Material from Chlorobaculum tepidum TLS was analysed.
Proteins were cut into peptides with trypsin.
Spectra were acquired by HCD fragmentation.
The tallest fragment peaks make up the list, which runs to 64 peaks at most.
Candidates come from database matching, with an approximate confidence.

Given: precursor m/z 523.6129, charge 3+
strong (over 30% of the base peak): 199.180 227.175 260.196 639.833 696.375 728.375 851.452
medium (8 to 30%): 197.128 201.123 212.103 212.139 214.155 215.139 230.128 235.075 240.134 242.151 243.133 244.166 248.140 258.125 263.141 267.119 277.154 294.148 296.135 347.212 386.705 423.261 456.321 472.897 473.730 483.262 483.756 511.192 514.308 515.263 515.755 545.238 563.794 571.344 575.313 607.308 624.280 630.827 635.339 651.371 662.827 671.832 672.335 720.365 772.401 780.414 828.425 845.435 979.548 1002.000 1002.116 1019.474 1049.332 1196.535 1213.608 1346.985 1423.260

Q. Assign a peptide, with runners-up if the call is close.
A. ILESM(+15.99)KAEEVYLK - 0.99

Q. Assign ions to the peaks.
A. 260.196 y2+ | 423.261 y3+ | 651.371 y5+ | 780.414 y6+ | 851.452 y7+ | 979.548 y8+ | 563.794 y9++ | 1213.608 y10+ | 607.308 y10++ | 671.832 y11++ | 728.375 y12++ | 227.175 b2+ | 575.313 y10-CH4SO++ | 639.833 y11-CH4SO++ | 662.827 y11-H2O++ | 696.375 y12-CH4SO++ | 199.180 a2+ | 672.335 y11++ isotope

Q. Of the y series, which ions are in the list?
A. y2, y3, y5, y6, y7, y8, y9, y10, y11 and y12.